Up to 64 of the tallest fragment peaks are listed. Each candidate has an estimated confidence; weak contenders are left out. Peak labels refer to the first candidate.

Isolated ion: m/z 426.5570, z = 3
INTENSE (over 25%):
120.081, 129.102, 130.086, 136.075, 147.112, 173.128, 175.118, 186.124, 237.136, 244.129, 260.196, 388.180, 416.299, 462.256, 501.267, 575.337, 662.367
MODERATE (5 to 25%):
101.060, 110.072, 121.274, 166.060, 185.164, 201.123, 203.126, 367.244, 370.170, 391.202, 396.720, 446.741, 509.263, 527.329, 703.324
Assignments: y1 +K 147.11 | y2 +L 260.20 | y4 +SD 462.26 | y5 +L 575.34 | y6 +S 662.37 | b2 +KD 244.13 | b4 +SG 388.18 | b5 +I 501.27 | b7 +DS 703.32 | y1-H2O 129.10 | y1-NH3 130.09 | y10-NH3²⁺ 509.26 | b4-H2O 370.17 | int SL-CO 173.13 | int SL 201.12
Best candidate: KDSGIDSLSDLK
Confidence in the match: 0.99
Mods: none | Theoretical neutral mass: 1276.6511 Da | Share of listed intensity explained: 60% | Cleavages seen: 8 of 11 | Protein: High affinity arginine ABC transporter binding lipoprotein (BATR1942_10300, A0ABM5LZ24) | Taxon: Bacillus atrophaeus | Neutral mass: 1276.649 Da | Residues whose order the peaks leave open: K1-D2, S3-G4, S9-D10

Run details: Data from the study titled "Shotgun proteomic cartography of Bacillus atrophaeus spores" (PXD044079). The material is from Bacillus atrophaeus ATCC 9372. Sample details: strain: ATCC 9372; material: spores; extract: SDS-PAGE single band, trypsin digest. Peptides were generated by digestion with trypsin. Instrument of acquisition: Q Exactive HF.